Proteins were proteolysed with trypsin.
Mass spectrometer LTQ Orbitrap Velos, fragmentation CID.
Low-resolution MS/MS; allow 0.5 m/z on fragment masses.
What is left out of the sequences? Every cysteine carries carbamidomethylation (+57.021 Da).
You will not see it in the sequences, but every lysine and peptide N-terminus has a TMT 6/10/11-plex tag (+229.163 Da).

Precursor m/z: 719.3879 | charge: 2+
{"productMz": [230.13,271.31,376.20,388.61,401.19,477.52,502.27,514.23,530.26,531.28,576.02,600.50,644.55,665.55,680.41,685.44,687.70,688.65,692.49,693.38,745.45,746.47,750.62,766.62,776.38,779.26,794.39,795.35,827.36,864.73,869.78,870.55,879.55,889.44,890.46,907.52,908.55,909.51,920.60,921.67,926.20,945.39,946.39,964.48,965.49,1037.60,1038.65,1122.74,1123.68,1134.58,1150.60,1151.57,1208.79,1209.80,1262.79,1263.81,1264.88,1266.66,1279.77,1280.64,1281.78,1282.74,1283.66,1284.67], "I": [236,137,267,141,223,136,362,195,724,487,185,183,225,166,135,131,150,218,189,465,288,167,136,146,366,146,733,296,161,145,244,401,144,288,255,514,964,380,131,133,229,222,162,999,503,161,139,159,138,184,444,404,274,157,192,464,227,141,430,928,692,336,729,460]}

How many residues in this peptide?
Residues: 10.

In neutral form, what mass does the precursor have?
Subtract 1.00728 from the m/z and multiply the result by 2: 1436.761 Da.

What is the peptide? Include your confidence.
GNEYTIGWLR
Probability: 99%
Could also be: none in contention

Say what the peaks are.
401.19 b2, 502.27 a3, 514.23 y4-NH3, 530.26 b3, 693.38 b4, 745.45 y6, 746.47 y6 isotope, 776.38 b5-H2O, 794.39 b5, 795.35 b5 isotope, 889.44 b6-H2O, 907.52 b6, 908.55 y7, 909.51 y7 isotope, 964.48 b7, 965.49 b7 isotope, 1037.60 y8, 1134.58 y9-NH3, 1150.60 b8, 1151.57 y9, 1263.81 b9, 1264.88 b9 isotope